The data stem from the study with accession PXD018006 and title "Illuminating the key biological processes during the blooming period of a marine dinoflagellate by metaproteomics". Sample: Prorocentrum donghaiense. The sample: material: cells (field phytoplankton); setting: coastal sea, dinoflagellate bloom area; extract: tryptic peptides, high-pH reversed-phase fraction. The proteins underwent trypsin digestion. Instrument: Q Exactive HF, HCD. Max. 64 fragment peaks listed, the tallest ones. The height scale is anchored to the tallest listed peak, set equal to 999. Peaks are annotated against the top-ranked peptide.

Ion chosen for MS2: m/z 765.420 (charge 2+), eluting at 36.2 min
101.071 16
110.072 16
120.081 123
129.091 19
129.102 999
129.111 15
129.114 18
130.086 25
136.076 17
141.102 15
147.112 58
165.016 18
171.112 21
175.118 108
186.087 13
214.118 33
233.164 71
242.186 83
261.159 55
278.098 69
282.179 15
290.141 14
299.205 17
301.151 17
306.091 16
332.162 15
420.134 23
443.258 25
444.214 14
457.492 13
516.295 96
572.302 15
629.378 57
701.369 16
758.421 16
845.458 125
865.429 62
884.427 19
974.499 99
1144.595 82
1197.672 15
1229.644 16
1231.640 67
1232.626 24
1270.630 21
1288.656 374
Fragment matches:
y1 +R	175.118
y4 +PML	516.295
y5 +L	629.378
y6 +E	758.421
y7 +S	845.458
y8 +E	974.499
y10 +GL	1144.595
y11 +S	1231.640
y12 +G	1288.656
b2 +LK	242.186
b3 +G	299.205
b5 +SG	443.258
y12-H2O	1270.630
b3-NH3	282.179
b9-NH3	884.427
immonium R	129.114
Assignment: LKGSGLESELPMLR (prob. 99%)
Mods: none; Chemical formula: C66H116N18O21S; Theoretical neutral mass: 1528.8283 Da; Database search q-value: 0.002; Observed mass: 1528.825 Da; Order not shown by the fragments: L1-K2, P11-L13